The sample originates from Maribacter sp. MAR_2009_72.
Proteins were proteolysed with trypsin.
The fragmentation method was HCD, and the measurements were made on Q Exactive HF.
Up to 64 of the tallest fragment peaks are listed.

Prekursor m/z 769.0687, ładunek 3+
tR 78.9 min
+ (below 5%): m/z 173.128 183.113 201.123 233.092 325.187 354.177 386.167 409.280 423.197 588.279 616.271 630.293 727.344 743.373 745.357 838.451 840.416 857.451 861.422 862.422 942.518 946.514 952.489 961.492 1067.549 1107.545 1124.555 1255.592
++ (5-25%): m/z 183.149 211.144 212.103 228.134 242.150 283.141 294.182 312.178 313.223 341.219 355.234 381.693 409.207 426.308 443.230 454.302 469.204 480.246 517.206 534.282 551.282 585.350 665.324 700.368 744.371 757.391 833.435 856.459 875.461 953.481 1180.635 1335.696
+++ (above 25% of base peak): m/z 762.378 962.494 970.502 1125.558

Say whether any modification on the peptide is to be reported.
None.

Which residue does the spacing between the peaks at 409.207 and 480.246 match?
A residue mass of 71.037, that of alanine (A), matches the observed gap of 71.039.

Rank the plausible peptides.
VGALIMDGVNPLYSLPNAADFK (confidence 99%)

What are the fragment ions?
173.128: int SL-CO, 183.113: int SL-H2O, 183.149: int PL-CO, 201.123: int SL, 211.144: int PL, 212.103: int NP, 228.134: b3, 242.150: int GAL, 283.141: int PNA, 294.182: y2, 313.223: a4, 325.187: int NPL, 341.219: b4, 354.177: int PNAA, 355.234: int GALI, 381.693: y7++, 386.167: int DGVN, 409.207: y3, 426.308: a5, 454.302: b5, 469.204: int PNAAD, 480.246: y4, 551.282: y5, 616.271: int PNAADF, 665.324: y6, 700.368: b7, 744.371: y7-H2O, 745.357: y7-NH3, 757.391: b8, 762.378: y7, 838.451: b9-H2O, 856.459: b9, 857.451: y8-H2O, 875.461: y8, 952.489: b10-H2O, 953.481: b10-NH3, 962.494: y9, 970.502: b10, 1067.549: b11, 1107.545: y10-H2O, 1125.558: y10, 1180.635: b12, 1335.696: y12

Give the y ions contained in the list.
y2, y3, y4, y5, y6, y7, y8, y9, y10 and y12.

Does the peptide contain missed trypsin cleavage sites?
No, none.

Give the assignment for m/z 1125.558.
Peak m/z 1125.558 -> y10: the last 10 residues (YSLPNAADFK), charge 1+.